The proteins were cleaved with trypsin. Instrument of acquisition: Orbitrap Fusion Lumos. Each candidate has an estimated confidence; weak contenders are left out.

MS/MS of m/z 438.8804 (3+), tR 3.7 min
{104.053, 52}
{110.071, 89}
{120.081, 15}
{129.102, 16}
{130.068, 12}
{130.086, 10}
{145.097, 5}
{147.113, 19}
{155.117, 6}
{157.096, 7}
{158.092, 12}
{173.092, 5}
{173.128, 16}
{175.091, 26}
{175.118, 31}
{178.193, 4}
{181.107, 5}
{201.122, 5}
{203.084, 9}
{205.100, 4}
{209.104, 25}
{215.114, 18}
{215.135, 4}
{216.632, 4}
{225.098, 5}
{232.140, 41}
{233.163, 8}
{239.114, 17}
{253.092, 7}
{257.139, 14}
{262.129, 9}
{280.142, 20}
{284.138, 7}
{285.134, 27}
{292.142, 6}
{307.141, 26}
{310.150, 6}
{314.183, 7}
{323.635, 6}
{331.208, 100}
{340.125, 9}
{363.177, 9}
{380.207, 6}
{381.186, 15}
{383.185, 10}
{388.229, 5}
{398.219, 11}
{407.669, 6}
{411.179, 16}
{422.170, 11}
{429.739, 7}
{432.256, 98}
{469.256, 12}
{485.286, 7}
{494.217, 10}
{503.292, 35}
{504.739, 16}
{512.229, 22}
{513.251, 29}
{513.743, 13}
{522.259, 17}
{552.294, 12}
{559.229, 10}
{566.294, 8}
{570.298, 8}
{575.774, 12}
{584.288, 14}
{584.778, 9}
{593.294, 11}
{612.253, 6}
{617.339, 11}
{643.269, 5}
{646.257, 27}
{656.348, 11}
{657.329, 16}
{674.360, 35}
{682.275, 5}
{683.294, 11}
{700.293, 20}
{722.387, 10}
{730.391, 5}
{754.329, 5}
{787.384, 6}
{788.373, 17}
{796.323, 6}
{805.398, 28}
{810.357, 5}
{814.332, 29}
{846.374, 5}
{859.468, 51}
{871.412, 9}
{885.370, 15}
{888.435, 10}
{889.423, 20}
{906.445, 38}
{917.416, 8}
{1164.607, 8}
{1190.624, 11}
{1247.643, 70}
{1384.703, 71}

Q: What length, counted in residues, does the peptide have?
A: Its length is 11 residues.

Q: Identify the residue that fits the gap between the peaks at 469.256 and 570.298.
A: The residue mass of threonine (T) is 101.048, which matches the gap of 101.042.

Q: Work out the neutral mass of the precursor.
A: Computed: 1313.619 Da. Method: (m/z − 1.00728) × 3.

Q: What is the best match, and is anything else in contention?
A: HFIATVSHDC[Carbamidomethyl]K, 99%

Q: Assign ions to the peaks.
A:
* 110.071 = imm. H
* 120.081 = imm. F
* 129.102 = y_1-H2O
* 130.086 = y_1-NH3
* 147.113 = y_1
* 257.139 = a_2
* 285.134 = b_2
* 307.141 = y_2
* 323.635 = y_5²⁺
* 380.207 = b_3-H2O
* 398.219 = b_3
* 422.170 = y_3
* 469.256 = b_4
* 504.739 = b_9²⁺
* 552.294 = b_5-H2O
* 559.229 = y_4
* 570.298 = b_5
* 646.257 = y_5
* 846.374 = y_7
* 917.416 = y_8